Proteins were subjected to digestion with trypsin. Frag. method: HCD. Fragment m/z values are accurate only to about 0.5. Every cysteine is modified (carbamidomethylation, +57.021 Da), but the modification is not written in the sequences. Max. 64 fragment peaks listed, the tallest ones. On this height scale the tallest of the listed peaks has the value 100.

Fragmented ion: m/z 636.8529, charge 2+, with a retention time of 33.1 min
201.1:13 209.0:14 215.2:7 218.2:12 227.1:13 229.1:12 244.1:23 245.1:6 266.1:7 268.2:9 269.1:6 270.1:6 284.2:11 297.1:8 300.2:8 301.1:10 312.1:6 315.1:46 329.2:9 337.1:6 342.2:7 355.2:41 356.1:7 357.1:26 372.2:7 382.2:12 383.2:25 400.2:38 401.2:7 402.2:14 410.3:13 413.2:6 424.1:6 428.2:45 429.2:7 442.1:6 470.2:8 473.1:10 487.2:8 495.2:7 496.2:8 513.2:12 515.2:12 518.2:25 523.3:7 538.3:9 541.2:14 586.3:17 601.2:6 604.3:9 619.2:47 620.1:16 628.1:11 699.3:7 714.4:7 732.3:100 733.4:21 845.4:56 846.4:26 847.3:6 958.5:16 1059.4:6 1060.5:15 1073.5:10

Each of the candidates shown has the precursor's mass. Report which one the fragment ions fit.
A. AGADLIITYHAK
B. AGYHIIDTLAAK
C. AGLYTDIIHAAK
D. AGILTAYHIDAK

A fits best. Ion matches (b and y): 12 for A, 4 for B, 3 for C and 3 for D.

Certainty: high
Peak annotations: 732.3 (y6), 845.4 (y7), 619.2 (y5), 315.1 (b4), 428.2 (b5), 355.2 (y3), 400.2 (a5), 846.4 (y7 isotope), 518.2 (y4), 733.4 (y6 isotope), 620.1 (y5 isotope), 958.5 (y8), 541.2 (b6), 201.1 (y2-NH3), 218.2 (y2), 1073.5 (y9), 297.1 (b4-H2O), 429.2 (b5 isotope), 523.3 (b6-H2O), 356.1 (y3 isotope), 714.4 (y6-H2O), 337.1 (y3-H2O)